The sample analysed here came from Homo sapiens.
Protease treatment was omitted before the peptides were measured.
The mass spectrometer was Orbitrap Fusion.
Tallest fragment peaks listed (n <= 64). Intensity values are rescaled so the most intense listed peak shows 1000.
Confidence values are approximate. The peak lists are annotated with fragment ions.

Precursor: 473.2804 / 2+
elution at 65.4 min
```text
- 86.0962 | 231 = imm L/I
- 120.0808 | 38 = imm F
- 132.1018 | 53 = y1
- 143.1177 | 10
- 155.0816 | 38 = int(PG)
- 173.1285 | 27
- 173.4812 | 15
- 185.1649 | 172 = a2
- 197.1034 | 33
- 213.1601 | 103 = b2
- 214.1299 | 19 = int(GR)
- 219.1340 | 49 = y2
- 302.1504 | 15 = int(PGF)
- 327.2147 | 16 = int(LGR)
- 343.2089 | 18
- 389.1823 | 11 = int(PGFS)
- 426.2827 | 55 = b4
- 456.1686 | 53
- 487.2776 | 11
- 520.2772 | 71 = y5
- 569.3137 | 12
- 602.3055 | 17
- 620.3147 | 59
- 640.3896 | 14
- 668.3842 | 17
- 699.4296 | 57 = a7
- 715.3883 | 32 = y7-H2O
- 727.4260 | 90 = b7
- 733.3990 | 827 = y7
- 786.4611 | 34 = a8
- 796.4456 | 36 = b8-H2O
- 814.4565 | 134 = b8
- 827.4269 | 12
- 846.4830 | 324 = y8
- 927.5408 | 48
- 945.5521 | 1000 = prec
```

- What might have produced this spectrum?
  1) VLGRPGFSI: 99%

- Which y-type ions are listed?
  y1, y2, y5, y7 and y8.

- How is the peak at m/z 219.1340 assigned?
  The m/z 219.1340 peak is y2, meaning the last 2 residues (SI), charge 1+.

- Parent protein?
  Large ribosomal subunit protein uL5 (RPL11, P62913), residues 133 to 141.

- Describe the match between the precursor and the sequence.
  m/z calculated: 473.2795. Resulting error: +2.0 ppm.